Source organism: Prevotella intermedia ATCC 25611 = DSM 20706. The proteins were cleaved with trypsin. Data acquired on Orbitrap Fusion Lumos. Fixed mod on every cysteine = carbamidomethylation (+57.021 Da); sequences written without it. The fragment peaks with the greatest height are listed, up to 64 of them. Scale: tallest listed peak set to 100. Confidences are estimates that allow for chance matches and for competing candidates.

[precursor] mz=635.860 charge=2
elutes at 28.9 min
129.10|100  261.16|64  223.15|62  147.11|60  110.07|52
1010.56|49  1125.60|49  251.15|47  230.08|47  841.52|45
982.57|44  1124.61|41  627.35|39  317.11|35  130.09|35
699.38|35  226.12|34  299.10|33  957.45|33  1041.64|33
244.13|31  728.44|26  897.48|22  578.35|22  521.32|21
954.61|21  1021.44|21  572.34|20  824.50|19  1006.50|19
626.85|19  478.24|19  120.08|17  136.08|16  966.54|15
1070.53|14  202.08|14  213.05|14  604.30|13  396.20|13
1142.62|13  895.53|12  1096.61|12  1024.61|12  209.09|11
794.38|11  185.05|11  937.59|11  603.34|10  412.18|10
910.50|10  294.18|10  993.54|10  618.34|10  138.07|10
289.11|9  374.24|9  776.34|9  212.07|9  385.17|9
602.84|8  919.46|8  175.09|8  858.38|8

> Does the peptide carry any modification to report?
No, nothing to report.

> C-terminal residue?
Lysine [K].

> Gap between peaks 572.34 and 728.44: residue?
The interval measures 156.10 and matches arginine (R), residue mass 156.10.

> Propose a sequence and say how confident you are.
DNSLLRPTINK
P(correct): 0.99
Competing matches: none found

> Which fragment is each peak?
y1-H2O at 129.10; y2 at 261.16; y1 at 147.11; b9 at 1010.56; b2 at 230.08; y7 at 841.52; a9 at 982.57; b10 at 1124.61; precursor-NH3(2+) at 627.35; b3 at 317.11; y1-NH3 at 130.09; b6 at 699.38; b3-H2O at 299.10; y9 at 1041.64; y2-NH3 at 244.13; y6 at 728.44; b8 at 897.48; y10(2+) at 578.35; y9(2+) at 521.32; y8 at 954.61; y5 at 572.34; y7-NH3 at 824.50; precursor-H2O(2+) at 626.85; a2 at 202.08; b2-NH3 at 213.05; a10 at 1096.61; y9-NH3 at 1024.61; y8-NH3 at 937.59; b4-H2O at 412.18; b9-NH3 at 993.54; a3 at 289.11; y3 at 374.24; b2-H2O at 212.07

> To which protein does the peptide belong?
Por secretion system protein (CTM58_08000, A0A2M8TVR2), residues 325 to 335 (not unique: other genes encoding it, 12).